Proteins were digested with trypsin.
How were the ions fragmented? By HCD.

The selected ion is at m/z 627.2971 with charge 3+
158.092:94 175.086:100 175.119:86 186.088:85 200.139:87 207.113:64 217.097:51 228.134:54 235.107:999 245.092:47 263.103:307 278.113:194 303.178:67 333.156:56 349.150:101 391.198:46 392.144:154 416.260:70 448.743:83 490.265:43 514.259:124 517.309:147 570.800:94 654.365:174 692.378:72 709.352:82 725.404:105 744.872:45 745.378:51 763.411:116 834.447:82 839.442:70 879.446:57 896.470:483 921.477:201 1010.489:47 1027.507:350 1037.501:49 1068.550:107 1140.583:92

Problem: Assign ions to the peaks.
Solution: y1-17 158.092, y1 175.119, int(NL-28) 200.139, int(NL) 228.134, a2 235.107, b2-18 245.092, b2 263.103, int(YN) 278.113, y2 303.178, int(AYN) 349.150, int(YNL) 391.198, b3 392.144, y3 416.260, y8^2+ 448.743, y9^2+ 514.259, y4 517.309, y10^2+ 570.800, y5 654.365, y12^2+ 709.352, y6 725.404, y13^2+ 744.872, y13^2+ 13C 745.378, y7 839.442, y8-17 879.446, y8 896.470, y9-17 1010.489, y9 1027.507, y10 1140.583

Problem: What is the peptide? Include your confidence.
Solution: DFEAYNLMGNAHTLQR - 99%
Looks chimeric with: NAFSAAFLEQR (2+), giving b2 186.088, b3 333.156, y6 763.411, y7 834.447, y8 921.477, y9 1068.550